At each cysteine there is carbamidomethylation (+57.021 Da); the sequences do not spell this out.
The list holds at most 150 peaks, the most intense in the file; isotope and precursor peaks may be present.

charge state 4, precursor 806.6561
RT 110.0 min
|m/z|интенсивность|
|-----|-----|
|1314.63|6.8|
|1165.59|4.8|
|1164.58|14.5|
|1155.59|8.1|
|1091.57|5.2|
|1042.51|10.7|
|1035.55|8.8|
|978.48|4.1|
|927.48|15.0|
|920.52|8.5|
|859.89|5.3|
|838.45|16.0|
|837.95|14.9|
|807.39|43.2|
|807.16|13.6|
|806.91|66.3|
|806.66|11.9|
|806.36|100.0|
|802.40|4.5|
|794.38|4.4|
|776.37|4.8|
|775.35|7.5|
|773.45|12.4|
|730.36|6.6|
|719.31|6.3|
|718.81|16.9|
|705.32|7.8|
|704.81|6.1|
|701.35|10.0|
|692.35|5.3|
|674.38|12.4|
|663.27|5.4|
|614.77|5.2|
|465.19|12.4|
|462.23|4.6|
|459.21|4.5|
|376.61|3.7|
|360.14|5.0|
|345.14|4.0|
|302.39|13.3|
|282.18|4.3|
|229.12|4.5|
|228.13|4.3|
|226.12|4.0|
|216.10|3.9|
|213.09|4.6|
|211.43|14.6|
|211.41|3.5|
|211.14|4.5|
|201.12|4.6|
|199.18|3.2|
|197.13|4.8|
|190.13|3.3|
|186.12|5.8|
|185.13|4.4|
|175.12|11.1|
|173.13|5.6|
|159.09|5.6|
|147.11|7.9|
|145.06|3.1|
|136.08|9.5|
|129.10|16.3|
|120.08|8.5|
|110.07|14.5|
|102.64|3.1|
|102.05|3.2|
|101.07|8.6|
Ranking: {"DRFEDHEIEGAHLPALTKEDFVELGVTR": "90%"}
Bonds covered: 12 of 27; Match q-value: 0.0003; Measured neutral mass: 3222.595 Da
Labelled peaks: imm E = 102.05; imm H = 110.07; imm F = 120.08; y1 = 175.12; internal LPA = 282.18; b7 2+ = 465.19; b10 2+ = 614.77; b5 = 663.27; y6 = 674.38; b12 2+ = 718.81; b12 2+ M+1 = 719.31; b19 3+ = 730.36; y7 = 773.45; b13 2+ = 775.35; precursor-NH3 4+ = 802.40; precursor 4+ = 806.66; y15 2+ = 837.95; y15 2+ M+1 = 838.45; y8 = 920.52; y9 = 1035.55; y20 2+ = 1091.57; y10 = 1164.58; y10 M+1 = 1165.59
Another precursor seems to contribute: ETEVIDPQDLLEGR (2+, m/z 807.40): b3 = 360.14; b4 = 459.21; y8 = 927.48; y9 = 1042.51; y10 = 1155.59

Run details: Organisms in this study: Mus musculus and Rattus norvegicus. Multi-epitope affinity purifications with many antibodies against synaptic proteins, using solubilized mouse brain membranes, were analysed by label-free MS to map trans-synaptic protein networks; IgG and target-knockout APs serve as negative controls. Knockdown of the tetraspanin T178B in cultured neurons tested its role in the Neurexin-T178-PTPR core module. Experimental condition: material: brain membrane fraction; treatment: none (input membranes); method: Q Exactive HF-X, HCD top25. The protease here was trypsin. The data were collected using HCD fragmentation.